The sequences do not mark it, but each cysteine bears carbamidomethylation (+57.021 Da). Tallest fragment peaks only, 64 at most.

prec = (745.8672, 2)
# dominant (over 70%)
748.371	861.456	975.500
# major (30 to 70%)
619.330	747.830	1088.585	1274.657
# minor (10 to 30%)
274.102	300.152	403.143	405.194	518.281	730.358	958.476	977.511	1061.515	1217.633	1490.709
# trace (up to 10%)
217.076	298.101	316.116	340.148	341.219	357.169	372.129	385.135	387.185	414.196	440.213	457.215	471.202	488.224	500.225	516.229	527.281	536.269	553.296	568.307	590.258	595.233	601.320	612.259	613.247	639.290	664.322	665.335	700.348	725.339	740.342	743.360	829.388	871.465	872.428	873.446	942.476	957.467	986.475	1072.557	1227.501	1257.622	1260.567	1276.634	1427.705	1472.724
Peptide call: SEGELNLETLEEK
Confidence: 0.99
Next best: n/a
Elemental formula: C62H103N15O27; Monoisotopic mass: 1489.7148 Da; Precursor mass error: +3.4 ppm; Explained intensity: 69%; Measured neutral mass: 1489.720 Da; Order taken from the database: S1-E2, E11-K13
Matched peaks: 274.10 -> b3, 298.10 -> internal EGE-H2O, 300.15 -> internal GEL, 316.12 -> internal EGE, 341.22 -> internal LNL, 385.14 -> b4-H2O, 387.19 -> y3-H2O, 403.14 -> b4, 405.19 -> y3, 414.20 -> internal GELN, 516.23 -> b5, 518.28 -> y4, 601.32 -> y5-H2O, 612.26 -> b6-H2O, 613.25 -> b6-NH3, 619.33 -> y5, 725.34 -> b7-H2O, 730.36 -> y6-H2O, 743.36 -> b7, 748.37 -> y6, 861.46 -> y7, 958.48 -> y8-NH3, 975.50 -> y8, 1088.59 -> y9, 1217.63 -> y10, 1257.62 -> y11-NH3, 1274.66 -> y11

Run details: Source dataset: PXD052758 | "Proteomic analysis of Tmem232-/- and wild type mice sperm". The origin of the sample is Mus musculus. Conditions of this sample: material: sperm from caudal epididymis; time: 8 weeks old; multiplexed genotypes: Tmem232 knockout and wild type. Digest: trypsin. The experiment used timsTOF Pro as its mass spectrometer. Fragment peaks have been charge-reduced to 1+ wherever their charge could be determined.